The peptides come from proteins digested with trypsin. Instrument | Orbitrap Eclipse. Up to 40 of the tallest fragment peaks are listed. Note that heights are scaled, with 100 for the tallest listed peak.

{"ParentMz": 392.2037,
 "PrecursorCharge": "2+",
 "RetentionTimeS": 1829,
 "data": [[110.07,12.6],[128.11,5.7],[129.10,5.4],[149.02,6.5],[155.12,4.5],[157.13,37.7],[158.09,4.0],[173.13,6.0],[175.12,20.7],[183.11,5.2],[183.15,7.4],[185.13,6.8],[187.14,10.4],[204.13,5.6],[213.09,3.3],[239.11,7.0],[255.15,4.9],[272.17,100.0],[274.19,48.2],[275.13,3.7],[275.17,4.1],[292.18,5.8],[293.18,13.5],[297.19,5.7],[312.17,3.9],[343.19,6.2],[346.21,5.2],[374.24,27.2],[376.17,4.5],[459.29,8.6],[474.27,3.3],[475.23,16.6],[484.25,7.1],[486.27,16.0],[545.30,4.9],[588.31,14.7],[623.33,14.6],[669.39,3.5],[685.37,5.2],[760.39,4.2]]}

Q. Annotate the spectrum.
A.
y1: 175.12
y2: 272.17
y4: 484.25
b2: 185.13
y1-NH3: 158.09
y2-NH3: 255.15
a2: 157.13

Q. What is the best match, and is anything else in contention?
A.
- AIDPDPR - 95%